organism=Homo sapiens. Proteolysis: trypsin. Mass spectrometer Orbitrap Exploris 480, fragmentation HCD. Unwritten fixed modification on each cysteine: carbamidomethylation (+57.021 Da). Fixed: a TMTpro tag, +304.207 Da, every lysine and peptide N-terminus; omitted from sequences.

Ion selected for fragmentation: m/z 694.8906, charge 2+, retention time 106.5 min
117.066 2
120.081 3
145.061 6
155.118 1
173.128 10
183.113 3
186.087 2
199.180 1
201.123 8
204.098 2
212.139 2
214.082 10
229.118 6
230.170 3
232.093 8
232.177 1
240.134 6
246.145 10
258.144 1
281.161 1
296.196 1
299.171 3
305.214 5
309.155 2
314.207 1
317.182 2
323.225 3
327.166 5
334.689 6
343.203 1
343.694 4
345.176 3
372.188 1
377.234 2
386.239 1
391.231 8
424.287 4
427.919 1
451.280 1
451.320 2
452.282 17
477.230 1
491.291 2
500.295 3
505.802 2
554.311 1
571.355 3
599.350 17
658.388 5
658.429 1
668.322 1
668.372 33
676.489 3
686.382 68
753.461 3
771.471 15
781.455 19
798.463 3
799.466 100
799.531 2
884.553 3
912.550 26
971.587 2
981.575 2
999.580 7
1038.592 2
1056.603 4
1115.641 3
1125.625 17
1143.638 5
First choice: FFSLLSGSLN (confidence 99%)
Modifications: only the fixed ones
Calculated monoisotopic mass: 1387.7672 Da
Precursor mass error: -0.4 ppm
Intensity explained: 85%
Cleavages seen: 8 of 9
Residues the ladder does not order: L9-N10
Identified fragments: b(4)+ 799.47; b(3)+ 686.38; b(3)-H2O+ 668.37; b(5)+ 912.55; b(4)-H2O+ 781.46; b(2)+ 599.35; b(8)-H2O+ 1125.63; b(1)+ 452.28; a(4)+ 771.47; internal SGS-H2O 214.08; y(2)+ 246.15; internal SL-CO 173.13; internal SGS 232.09; internal SL 201.12; b(6)+ 999.58; internal LSG-H2O 240.13; internal SG 145.06; y(2)-NH3+ 229.12; a(3)+ 658.39; b(8)+ 1143.64; tag ion 305.21; a(1)+ 424.29; b(7)+ 1056.60; imm. F 120.08; a(5)+ 884.55; a(2)+ 571.36; internal LSGS 345.18; internal SL-H2O 183.11; a(8)+ 1115.64; b(7)-H2O+ 1038.59; internal SG-CO 117.07; b(6)-H2O+ 981.58; a(6)+ 971.59; internal SLL 314.21; y(4)-H2O+ 372.19; internal SLL-H2O 296.20; y(5)+ 477.23; internal LSG 258.14